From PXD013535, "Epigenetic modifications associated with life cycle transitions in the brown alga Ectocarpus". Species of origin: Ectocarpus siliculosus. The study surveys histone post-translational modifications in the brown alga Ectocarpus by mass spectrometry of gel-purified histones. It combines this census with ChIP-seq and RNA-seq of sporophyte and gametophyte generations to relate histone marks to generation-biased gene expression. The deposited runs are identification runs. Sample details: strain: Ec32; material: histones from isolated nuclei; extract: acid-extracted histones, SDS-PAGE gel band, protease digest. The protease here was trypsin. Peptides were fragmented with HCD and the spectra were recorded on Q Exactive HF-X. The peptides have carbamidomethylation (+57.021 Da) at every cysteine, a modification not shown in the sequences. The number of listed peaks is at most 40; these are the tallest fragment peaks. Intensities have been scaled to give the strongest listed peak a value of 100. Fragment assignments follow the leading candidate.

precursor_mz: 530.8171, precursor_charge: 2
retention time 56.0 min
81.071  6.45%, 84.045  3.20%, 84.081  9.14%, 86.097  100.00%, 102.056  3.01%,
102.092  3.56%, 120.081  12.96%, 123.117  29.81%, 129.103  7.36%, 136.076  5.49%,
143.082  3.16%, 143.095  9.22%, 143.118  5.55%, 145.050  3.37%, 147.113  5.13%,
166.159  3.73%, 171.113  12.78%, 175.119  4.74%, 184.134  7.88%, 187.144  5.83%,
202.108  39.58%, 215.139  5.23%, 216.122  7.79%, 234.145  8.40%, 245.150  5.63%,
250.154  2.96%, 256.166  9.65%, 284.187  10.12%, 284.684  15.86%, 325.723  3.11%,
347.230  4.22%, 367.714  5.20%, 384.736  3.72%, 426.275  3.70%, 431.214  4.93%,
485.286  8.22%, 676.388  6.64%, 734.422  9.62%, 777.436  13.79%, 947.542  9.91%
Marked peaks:
147.113  y1+ +K
234.145  y2+ +S
347.230  y3+ +I
676.388  y6+ +SEL
777.436  y7+ +T
947.542  y9+ +GI
171.113  b2+ +IG
129.103  y1-H2O+
143.118  a2+
431.214  int(ITSE)
84.045  imm. E-H2O
84.081  imm. K-NH3
86.097  imm. L/I
102.056  imm. E
Proposed sequence: IGITSELISK (confidence 0.99)
Calculated monoisotopic mass: 1059.6176 Da
Error: +2.0 ppm
Share of listed intensity explained: 46%
Bonds covered: 7 of 9
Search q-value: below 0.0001
From protein: Signal peptide peptidase (signal, D8LBW2)
Position in protein: 589-598
Observed mass: 1059.620 Da
Order not fixed by the main ion series: S5-L7